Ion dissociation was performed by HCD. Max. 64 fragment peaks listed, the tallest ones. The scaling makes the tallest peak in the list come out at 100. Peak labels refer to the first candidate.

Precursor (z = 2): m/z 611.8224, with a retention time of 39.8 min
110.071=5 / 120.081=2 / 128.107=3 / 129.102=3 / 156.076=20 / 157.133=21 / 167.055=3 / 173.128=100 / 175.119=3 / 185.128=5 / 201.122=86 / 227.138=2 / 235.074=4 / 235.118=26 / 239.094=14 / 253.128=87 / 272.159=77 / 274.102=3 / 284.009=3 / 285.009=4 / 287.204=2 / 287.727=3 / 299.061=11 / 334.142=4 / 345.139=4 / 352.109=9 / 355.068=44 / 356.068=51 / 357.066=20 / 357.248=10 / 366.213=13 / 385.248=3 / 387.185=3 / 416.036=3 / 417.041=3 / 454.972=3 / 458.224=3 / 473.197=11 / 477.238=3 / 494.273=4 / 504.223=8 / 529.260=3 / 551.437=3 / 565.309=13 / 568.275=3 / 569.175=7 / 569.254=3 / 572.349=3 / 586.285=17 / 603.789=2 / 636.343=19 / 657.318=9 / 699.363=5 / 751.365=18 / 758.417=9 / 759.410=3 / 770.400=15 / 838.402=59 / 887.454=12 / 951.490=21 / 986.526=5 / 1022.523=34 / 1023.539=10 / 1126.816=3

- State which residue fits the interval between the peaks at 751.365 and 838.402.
  Measured gap 87.037 versus residue mass 87.032: a match to serine (S).

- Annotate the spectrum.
  156.076 [y(1) +H]; 253.128 [y(2) +P]; 366.213 [y(3) +L]; 494.273 [y(4) +Q]; 565.309 [y(5) +A]; 636.343 [y(6) +A]; 751.365 [y(7) +D]; 838.402 [y(8) +S]; 951.490 [y(9) +I]; 1022.523 [y(10) +A]; 201.122 [b(2) +TV]; 272.159 [b(3) +A]; 385.248 [b(4) +I]; 235.118 [y(2)-18]; 477.238 [y(4)-17]; 173.128 [a(2)]; 357.248 [a(4)]; 157.133 [int(AI-28)]; 185.128 [int(AI)]; 274.102 [int(SDA)]; 345.139 [int(SDAA)]; 387.185 [int(AISD)]; 110.071 [H immonium]

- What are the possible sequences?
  {"TVAISDAAQLPH": 0.99}